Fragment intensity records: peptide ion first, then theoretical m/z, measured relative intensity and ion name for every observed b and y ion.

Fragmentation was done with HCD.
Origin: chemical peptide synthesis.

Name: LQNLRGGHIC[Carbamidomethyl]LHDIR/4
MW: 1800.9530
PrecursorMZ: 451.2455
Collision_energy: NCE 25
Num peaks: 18
175.12 3 y1+
242.15 11 b2+
270.65 2 y4++
288.20 56 y2+
403.23 4 y3+
407.21 3 y6++
438.74 4 b8++
445.24 2 y11+++
463.75 9 y7++
482.93 4 y12+++
505.59 12 b13+++
520.94 100 y13+++
540.29 7 y4+
563.63 96 y14+++
575.30 4 b10++
589.30 2 y10++
653.37 4 y5+
813.40 7 y6+

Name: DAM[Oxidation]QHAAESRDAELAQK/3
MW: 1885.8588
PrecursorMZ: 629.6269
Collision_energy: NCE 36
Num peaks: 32
147.11 53 y1+
187.07 33 b2+
275.17 17 y2+
334.11 25 b3+
346.21 18 y3+
459.29 14 y4+
462.17 6 b4+
509.27 46 y9++
557.24 3 b10++
573.79 2 y10++
588.34 3 y5+
599.22 17 b5+
609.31 24 y11++
614.75 7 b11++
644.83 54 y12++
650.27 11 b12++
659.37 5 y6+
670.26 13 b6+
713.36 70 y13++
714.79 100 b13++
741.30 8 b7+
771.34 47 b14++
774.40 4 y7+
777.39 15 y14++
806.85 26 b15++
850.90 7 y15++
870.34 8 b8+
870.88 6 b16++
1017.53 4 y9+
1217.61 7 y11+
1288.65 8 y12+
1428.58 3 b13+

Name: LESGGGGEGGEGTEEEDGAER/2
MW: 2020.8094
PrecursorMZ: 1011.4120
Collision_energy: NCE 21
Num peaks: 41
175.12 7 y1+
243.13 4 b2+
304.16 5 y2+
330.17 1 b3+
375.20 2 y3+
432.22 17 y4+
444.21 2 b5+
501.23 4 b6+
547.25 11 y5+
558.25 3 b7+
676.29 10 y6+
687.29 18 b8+
744.32 5 b9+
789.81 4 y16++
801.34 3 b10+
805.33 12 y7+
818.32 9 y17++
846.83 24 y18++
890.35 100 y19++
930.38 19 b11+
934.37 9 y8+
954.87 7 y20++
987.40 3 b12+
1035.42 5 y9+
1088.45 4 b13+
1092.44 26 y10+
1217.49 5 b14+
1221.49 6 y11+
1278.51 8 y12+
1335.53 25 y13+
1346.53 5 b15+
1464.57 3 y14+
1475.58 4 b16+
1521.59 5 y15+
1578.61 4 y16+
1590.60 8 b17+
1635.64 1 y17+
1692.66 1 y18+
1718.66 3 b19+
1779.69 2 y19+
1847.70 3 b20+

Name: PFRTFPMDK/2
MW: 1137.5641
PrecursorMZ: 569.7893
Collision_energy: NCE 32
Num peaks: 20
147.11 99 y1+
245.13 7 b2+
262.14 93 y2+
325.18 18 b5++
373.70 46 b6++
393.18 13 y3+
401.23 28 b3+
439.22 5 b7++
447.73 3 y7++
490.23 49 y4+
496.74 32 b8++
502.28 12 b4+
521.26 9 y8++
649.35 82 b5+
738.35 4 y6+
746.40 5 b6+
877.44 70 b7+
894.45 14 y7+
992.47 100 b8+
1041.52 13 y8+

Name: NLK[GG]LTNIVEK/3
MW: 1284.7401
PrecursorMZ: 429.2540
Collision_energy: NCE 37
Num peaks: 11
147.11 66 y1+
228.13 100 b2+
276.16 62 y2+
375.22 77 y3+
470.27 25 b3+
488.31 19 y4+
586.36 33 y9++
602.35 26 y5+
684.40 5 b5+
703.40 35 y6+
816.48 15 y7+

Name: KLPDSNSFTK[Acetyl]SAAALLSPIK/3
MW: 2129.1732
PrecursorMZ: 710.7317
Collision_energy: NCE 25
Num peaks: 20
147.11 23 y1+
242.19 24 b2+
357.25 44 y3+
444.28 79 y4+
557.37 48 y5+
570.85 9 y11++
580.80 10 b10++
621.38 8 y12++
624.32 32 b11++
659.84 12 b12++
670.45 58 y6+
695.35 13 b13++
730.87 33 b14++
741.49 89 y7+
787.41 11 b15++
812.52 100 y8+
883.56 39 y9+
936.00 11 b18++
970.59 73 y10+
990.49 28 b9+

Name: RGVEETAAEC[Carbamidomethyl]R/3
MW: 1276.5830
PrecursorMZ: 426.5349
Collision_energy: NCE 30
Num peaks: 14
175.12 21 y1+
268.12 2 y4++
313.20 17 b3+
335.15 38 y2+
442.24 42 b4+
464.19 39 y3+
535.23 100 y4+
552.24 4 b10++
561.25 21 y10++
571.28 50 b5+
606.27 43 y5+
672.33 25 b6+
707.31 13 y6+
743.37 13 b7+

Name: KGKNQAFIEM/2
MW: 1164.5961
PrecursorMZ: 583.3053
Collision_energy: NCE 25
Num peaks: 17
150.06 25 y1+
186.12 2 b2+
279.10 38 y2+
314.22 3 b3+
387.72 12 b7++
392.18 12 y3+
428.26 2 b4+
444.26 36 b8++
508.78 100 b9++
539.25 3 y4+
556.32 6 b5+
627.36 12 b6+
774.43 29 b7+
887.51 69 b8+
980.49 1 y8+
1016.55 18 b9+
1037.51 7 y9+

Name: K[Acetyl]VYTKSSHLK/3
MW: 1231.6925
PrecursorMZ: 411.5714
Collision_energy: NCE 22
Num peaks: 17
147.11 16 y1+
260.20 13 y2+
270.18 25 b2+
286.16 14 y5++
331.70 3 b5++
350.21 8 y6++
375.21 3 b6++
400.73 14 y7++
433.24 8 b3+
482.27 100 y8++
484.29 5 y4+
487.26 9 b8++
531.80 43 y9++
534.29 8 b4+
543.80 18 b9++
571.32 30 y5+
699.41 3 y6+

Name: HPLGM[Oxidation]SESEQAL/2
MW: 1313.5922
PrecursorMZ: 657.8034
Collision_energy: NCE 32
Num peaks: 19
132.10 52 y1+
203.14 63 y2+
235.12 32 b2+
320.15 5 b6++
331.20 9 y3+
348.20 9 b3+
384.67 22 b7++
428.19 19 b8++
492.71 20 b9++
552.26 31 b5+
556.74 7 b10++
592.26 14 b11++
639.29 22 b6+
768.33 100 b7+
855.37 65 b8+
967.40 11 y9+
984.41 86 b9+
1112.47 56 b10+
1183.50 17 b11+